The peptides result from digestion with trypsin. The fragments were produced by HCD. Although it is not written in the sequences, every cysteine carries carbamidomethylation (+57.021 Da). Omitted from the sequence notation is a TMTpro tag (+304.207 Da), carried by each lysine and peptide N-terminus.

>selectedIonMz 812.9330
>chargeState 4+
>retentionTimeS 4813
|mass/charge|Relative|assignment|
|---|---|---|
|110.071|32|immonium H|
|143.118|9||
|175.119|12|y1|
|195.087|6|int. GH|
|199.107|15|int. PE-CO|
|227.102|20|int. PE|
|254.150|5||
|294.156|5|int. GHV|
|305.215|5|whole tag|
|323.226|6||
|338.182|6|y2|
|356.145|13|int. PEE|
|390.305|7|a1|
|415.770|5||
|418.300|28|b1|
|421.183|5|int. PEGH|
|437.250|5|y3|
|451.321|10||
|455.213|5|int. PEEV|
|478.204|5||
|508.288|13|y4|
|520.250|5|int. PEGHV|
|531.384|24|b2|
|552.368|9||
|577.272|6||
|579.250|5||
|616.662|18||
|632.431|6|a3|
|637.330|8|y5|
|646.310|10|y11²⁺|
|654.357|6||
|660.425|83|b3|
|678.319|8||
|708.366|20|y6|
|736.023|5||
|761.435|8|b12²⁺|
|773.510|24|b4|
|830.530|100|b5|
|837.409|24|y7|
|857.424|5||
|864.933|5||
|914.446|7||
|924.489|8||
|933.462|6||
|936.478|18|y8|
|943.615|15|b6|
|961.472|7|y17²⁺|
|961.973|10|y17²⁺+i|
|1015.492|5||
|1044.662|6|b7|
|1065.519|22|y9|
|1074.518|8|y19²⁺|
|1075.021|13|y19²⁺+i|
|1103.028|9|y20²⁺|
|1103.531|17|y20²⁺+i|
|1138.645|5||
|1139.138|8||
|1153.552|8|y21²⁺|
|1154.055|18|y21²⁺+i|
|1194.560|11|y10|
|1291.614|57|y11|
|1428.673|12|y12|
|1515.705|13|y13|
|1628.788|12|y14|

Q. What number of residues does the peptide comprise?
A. 27 residues.

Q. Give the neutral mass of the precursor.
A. Take the m/z, subtract 1.00728, multiply what remains by 4, and you get 3247.703 Da.

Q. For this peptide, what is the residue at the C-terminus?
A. Arginine, R.

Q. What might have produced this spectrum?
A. LLELGITGPEGHVLSHPEEVEAEAVYR
Confidence: confident, 99%

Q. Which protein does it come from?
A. Dihydropyrimidinase-related protein 4 (DPYSL4, O14531), residues 212 to 238.

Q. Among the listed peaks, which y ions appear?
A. y1, y2, y3, y4, y5, y6, y7, y8, y9, y10, y11, y12, y13, y14, y17, y19, y20 and y21.

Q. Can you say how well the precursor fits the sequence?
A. Using the theoretical m/z of 812.9335, one obtains an error of -0.6 ppm.

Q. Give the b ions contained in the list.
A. b1, b2, b3, b4, b5, b6, b7 and b12.